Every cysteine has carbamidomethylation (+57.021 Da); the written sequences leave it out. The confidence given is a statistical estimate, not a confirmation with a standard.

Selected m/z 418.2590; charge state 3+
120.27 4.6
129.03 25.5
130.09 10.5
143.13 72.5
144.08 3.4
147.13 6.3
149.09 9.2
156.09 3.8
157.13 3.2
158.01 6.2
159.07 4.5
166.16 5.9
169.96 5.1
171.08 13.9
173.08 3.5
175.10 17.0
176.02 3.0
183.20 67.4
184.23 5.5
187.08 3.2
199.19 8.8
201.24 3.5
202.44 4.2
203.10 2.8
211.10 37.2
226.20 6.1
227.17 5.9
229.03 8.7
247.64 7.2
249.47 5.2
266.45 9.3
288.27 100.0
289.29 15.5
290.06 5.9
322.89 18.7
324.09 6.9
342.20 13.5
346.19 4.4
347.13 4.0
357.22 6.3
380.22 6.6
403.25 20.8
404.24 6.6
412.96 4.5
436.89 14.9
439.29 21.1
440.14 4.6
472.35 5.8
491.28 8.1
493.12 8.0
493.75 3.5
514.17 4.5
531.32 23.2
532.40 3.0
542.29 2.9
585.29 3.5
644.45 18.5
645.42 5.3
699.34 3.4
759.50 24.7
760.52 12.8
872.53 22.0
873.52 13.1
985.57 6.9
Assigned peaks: a2 = 143.13, b2 = 171.08, y1 = 175.10, b5^2 = 247.64, y4^2 = 266.45, y2 = 288.27, y5^2 = 322.89, y6^2 = 380.22, y3 = 403.25, y3 M+1 = 404.24, y7^2 = 436.89, y4 = 531.32, y4 M+1 = 532.40, y5 = 644.45, y5 M+1 = 645.42, y6 = 759.50, y6 M+1 = 760.52, y7 = 872.53, y7 M+1 = 873.52, y8 = 985.57
Candidates:
#1 GLPLLDIKDLR - 0.99
Mods: none
Molecular formula: C57H101N15O16
Intensity explained: 52%
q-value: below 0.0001

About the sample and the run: The sample was sourced from Mycolicibacterium smegmatis. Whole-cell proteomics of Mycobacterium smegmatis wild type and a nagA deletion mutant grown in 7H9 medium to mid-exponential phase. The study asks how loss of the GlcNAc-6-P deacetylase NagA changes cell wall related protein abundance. Sample conditions: material: whole cells; medium: Middlebrook 7H9; time: mid-exponential phase (OD600 0.8); genotype: nagA deletion mutant. Cleaved with trypsin. The experiment used Orbitrap Fusion as its mass spectrometer. Fragment tolerance: 0.5 m/z.